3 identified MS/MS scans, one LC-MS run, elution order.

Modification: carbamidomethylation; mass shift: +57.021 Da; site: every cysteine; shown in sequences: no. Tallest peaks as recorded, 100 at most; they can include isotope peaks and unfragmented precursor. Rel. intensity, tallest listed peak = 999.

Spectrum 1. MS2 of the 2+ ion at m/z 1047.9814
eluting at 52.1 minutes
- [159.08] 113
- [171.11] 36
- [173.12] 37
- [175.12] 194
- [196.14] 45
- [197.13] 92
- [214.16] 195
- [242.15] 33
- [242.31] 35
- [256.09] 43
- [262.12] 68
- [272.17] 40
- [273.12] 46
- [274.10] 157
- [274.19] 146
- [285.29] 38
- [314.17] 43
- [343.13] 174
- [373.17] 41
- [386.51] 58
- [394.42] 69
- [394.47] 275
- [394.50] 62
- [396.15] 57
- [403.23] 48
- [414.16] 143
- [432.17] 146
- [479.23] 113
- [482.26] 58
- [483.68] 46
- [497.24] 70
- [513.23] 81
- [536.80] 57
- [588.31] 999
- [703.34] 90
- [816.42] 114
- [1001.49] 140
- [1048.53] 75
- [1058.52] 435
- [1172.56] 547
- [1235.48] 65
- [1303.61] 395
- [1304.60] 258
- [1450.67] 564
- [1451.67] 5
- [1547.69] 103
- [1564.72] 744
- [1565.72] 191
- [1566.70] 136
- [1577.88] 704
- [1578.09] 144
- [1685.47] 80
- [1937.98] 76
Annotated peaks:
- 175.12: y1
- 274.19: y2
- 403.23: y3
- 588.31: y5
- 703.34: y6
- 816.42: y7
- 1001.49: y9
- 1058.52: y10
- 1172.56: y11
- 1303.61: y12
- 1450.67: y13
- 1564.72: y14
- 159.08: b2
- 432.17: b5
- 1547.69: y14-NH3
- 343.13: b4-H2O
- 414.16: b5-H2O
- 513.23: b6-H2O
- 171.11: int AV
- 256.09: int ASD-H2O
- 262.12: int NF
- 274.10: int ASD
- 373.17: int SDAV
- 1304.60: y12 isotope
- 1451.67: y13 isotope
- 1565.72: y14 isotope
Top hit: SASDAVNFMNGGQIDGQEVR - fairly confident, 95%
Mass error: +2.2 ppm; Intensity explained: 68%; Backbone bonds with an ion: 14 of 19; Order taken from the database: S1-A2, S3-A5, G12-Q13, G16-Q17

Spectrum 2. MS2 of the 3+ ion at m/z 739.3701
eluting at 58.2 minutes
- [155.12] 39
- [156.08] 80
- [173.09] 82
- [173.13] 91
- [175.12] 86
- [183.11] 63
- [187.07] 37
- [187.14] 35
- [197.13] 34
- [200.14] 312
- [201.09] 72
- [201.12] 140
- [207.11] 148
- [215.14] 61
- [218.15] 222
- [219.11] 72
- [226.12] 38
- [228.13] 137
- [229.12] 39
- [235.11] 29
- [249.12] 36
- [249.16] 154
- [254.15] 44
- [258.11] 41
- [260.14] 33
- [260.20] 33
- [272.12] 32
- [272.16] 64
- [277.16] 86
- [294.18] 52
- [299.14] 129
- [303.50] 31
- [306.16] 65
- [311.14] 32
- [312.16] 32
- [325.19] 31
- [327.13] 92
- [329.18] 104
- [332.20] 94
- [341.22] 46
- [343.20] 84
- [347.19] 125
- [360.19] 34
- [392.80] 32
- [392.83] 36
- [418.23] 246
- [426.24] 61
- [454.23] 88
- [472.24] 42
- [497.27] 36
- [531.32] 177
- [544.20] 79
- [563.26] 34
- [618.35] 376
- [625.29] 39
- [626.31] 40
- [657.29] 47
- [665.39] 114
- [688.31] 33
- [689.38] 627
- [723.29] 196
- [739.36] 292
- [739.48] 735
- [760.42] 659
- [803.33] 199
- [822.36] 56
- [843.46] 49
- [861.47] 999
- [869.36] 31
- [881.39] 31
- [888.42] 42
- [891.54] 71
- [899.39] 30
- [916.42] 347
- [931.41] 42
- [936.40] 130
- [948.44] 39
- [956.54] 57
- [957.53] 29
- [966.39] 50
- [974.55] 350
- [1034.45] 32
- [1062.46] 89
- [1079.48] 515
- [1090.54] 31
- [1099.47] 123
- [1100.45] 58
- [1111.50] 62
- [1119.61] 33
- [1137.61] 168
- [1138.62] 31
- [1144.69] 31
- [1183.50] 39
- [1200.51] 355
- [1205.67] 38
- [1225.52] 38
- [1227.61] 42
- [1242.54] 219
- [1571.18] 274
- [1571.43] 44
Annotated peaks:
- 218.15: y2
- 347.19: y3
- 418.23: y4
- 531.32: y5
- 618.35: y6
- 689.38: y7
- 760.42: y8
- 861.47: y9
- 974.55: y10
- 1137.61: y11
- 260.14: b2
- 688.31: b6
- 803.33: b7
- 916.42: b8
- 1079.48: b9
- 1242.54: b10
- 200.14: y2-H2O
- 201.12: y2-NH3
- 329.18: y3-H2O
- 843.46: y9-H2O
- 956.54: y10-H2O
- 1119.61: y11-H2O
- 899.39: b8-NH3
- 1062.46: b9-NH3
- 1225.52: b10-NH3
- 888.42: a8
- 173.09: int TA
- 187.14: int LT-CO
- 197.13: int LT-H2O
- 201.09: int AE
- 215.14: int LT
- 229.12: int DI
- 249.16: int IY-CO
- 254.15: int ASI-H2O
- 258.11: int QE
- 272.12: int AEA
- 272.16: int ASI
- 277.16: int IY
- 299.14: int YY-CO
- 327.13: int YY
- 343.20: int AASI
- 1138.62: y11 isotope
Top hit: MKNGQEDIYYLTAASIAEAK - confident, 99%
Mass error: +2.4 ppm; Intensity explained: 60%; Backbone bonds with an ion: 14 of 19; Order taken from the database: M1-K2, N3-E6, A19-K20

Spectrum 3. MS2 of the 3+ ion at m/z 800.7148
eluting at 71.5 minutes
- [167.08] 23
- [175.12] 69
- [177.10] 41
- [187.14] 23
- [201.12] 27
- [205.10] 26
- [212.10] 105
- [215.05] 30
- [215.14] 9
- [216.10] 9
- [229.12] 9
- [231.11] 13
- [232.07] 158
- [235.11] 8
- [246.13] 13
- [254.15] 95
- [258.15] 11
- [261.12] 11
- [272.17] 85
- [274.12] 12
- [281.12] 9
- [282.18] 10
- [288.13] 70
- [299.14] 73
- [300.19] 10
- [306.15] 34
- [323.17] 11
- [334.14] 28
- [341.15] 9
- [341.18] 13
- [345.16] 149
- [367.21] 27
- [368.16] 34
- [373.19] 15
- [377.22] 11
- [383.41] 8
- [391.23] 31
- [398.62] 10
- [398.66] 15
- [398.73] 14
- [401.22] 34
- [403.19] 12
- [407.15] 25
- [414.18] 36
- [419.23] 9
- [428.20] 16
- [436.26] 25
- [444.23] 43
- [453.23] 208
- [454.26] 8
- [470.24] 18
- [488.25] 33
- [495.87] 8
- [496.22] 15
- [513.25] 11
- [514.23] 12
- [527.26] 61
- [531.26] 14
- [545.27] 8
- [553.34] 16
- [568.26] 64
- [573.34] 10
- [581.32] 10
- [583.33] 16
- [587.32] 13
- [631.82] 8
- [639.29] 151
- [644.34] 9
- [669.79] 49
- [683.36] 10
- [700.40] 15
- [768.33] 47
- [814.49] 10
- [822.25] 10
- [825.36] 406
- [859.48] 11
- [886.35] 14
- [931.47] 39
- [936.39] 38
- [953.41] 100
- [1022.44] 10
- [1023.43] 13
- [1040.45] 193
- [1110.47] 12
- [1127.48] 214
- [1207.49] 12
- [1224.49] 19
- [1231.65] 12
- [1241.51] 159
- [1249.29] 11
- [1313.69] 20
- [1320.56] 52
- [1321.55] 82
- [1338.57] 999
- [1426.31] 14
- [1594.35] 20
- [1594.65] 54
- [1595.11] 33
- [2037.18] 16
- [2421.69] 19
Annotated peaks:
- 175.12: y1
- 453.23: y3
- 568.26: y4
- 639.29: y5
- 768.33: y6
- 825.36: y7
- 953.41: y8
- 1040.45: y9
- 1127.48: y10
- 1241.51: y11
- 1338.57: y12
- 669.79: y12++
- 232.07: b2
- 345.16: b3
- 444.23: b4
- 531.26: b5
- 644.34: b6
- 936.39: y8-NH3
- 1022.44: y9-H2O
- 1023.43: y9-NH3
- 1224.49: y11-NH3
- 1320.56: y12-H2O
- 1321.55: y12-NH3
- 513.25: b5-H2O
- 683.36: b7-H2O
- 931.47: b9-H2O
- 177.10: int GF-CO
- 187.14: int TI-CO
- 201.12: int SL
- 205.10: int GF
- 212.10: int PN
- 215.14: int TI
- 216.10: int SQ
- 246.13: int CL-CO
- 258.15: int SLG
- 274.12: int CL
- 281.12: int PNS-H2O
- 282.18: int LVS-H2O
- 288.13: int GFT-H2O
- 299.14: int PNS
- 300.19: int LVS
- 306.15: int GFT
- 334.14: int ADF
- 373.19: int CLV
- 419.23: int LGFT
- 514.23: int PNSSQ
Top hit: ACLVSLGFTIPNSSQGEADFMR - confident, 99%
Mass error: -1.0 ppm; Intensity explained: 78%; Backbone bonds with an ion: 16 of 21; Order taken from the database: A1-C2, G7-I10, F20-M21

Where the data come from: Organism of origin: Schistosoma mansoni. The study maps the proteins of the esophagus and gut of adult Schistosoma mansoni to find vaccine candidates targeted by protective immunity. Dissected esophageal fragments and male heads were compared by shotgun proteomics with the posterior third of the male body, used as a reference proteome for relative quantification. Conditions of this sample: material: esophageal fragment; time: adult, 45 days after mouse infection. enzyme=trypsin.